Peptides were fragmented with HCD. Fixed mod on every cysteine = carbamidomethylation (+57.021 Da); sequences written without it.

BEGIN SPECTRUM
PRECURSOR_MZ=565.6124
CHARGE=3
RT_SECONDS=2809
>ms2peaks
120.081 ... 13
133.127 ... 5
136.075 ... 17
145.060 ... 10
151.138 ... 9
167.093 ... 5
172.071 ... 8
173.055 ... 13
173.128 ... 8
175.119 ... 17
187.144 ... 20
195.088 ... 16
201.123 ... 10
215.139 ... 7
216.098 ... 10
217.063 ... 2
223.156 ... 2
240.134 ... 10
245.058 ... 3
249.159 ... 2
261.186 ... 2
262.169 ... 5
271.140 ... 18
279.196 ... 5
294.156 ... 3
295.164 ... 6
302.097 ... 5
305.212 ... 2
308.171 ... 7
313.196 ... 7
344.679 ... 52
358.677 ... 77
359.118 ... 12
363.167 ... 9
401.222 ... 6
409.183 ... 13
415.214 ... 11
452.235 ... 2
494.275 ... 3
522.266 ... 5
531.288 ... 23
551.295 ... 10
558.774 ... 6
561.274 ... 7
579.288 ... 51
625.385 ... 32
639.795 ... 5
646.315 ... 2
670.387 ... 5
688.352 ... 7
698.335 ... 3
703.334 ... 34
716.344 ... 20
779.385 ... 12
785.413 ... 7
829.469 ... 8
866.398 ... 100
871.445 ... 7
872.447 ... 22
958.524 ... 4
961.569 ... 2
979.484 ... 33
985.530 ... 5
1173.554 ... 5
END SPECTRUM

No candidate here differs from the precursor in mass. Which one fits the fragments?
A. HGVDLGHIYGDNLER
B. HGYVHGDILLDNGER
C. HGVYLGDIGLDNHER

A: HGVDLGHIYGDNLER. In terms of matched b and y ions, the counts are 18 for A, 4 for B and 4 for C.

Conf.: 99%
Explained peaks:
| m/z | ion |
|---|---|
| 136.075 | imm. Y |
| 145.060 | internal GD-CO |
| 167.093 | a2 |
| 173.055 | internal GD |
| 175.119 | y1 |
| 195.088 | b2 |
| 294.156 | b3 |
| 308.171 | internal LGH |
| 358.677 | b7++ |
| 409.183 | b4 |
| 415.214 | b8++ |
| 494.275 | a5 |
| 522.266 | b5 |
| 531.288 | y4 |
| 551.295 | a6 |
| 558.774 | y9++ |
| 561.274 | b6-H2O |
| 579.288 | b6 |
| 639.795 | b12++ |
| 646.315 | y5 |
| 688.352 | a7 |
| 698.335 | b7-H2O |
| 703.334 | y6 |
| 716.344 | b7 |
| 779.385 | y14++ |
| 866.398 | y7 |
| 979.484 | y8 |
| 1173.554 | y10 |